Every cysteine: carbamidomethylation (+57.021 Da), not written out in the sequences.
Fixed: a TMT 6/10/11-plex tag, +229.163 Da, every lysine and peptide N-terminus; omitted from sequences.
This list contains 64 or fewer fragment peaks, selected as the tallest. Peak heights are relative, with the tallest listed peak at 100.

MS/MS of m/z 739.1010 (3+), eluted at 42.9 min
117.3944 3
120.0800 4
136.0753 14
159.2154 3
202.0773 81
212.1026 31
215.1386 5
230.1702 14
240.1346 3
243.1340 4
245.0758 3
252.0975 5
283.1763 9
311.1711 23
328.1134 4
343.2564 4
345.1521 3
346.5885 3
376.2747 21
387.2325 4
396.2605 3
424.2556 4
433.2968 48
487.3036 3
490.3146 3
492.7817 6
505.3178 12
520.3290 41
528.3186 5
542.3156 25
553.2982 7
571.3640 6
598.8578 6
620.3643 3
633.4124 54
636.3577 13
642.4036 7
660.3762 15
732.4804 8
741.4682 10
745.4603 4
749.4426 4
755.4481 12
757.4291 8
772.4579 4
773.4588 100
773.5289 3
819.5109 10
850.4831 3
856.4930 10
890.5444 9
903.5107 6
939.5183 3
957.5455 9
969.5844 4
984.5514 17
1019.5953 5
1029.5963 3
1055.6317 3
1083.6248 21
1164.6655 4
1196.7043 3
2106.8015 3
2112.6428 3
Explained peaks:
- 376.27: y1
- 433.30: y2
- 520.33: y3
- 633.41: y4
- 732.48: y5
- 819.51: y6
- 890.54: y7
- 1019.60: y8
- 660.38: b4
- 773.46: b5
- 984.55: b7
- 1083.62: b8
- 1196.70: b9
- 755.45: b5-H2O
- 745.46: a5
- 1055.63: a8
- 212.10: int. PN
- 215.14: int. TI
- 243.13: int. IE
- 311.17: int. PNV
- 424.26: int. IPNV
- 553.30: int. PNVIE
- 230.17: whole tag
Sequences that fit: {"ELSTIPNVIEASVISGK": "98%"}
Molecular formula: C93[13C]8H173N21[15N]2O31; Error: -2.9 ppm; Explained intensity: 59%; Cleavages seen: 12 of 16; Observed mass: 2214.281 Da

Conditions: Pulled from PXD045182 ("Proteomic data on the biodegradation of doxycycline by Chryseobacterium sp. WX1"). The biological material was derived from Chryseobacterium sp. P567. Sample conditions: strain: WX1; material: cells; time: 24 h; medium: doxycycline degradation medium. Proteolytic enzyme: trypsin. Mass spectrometer: Orbitrap Exploris 480. Fragmentation method: HCD.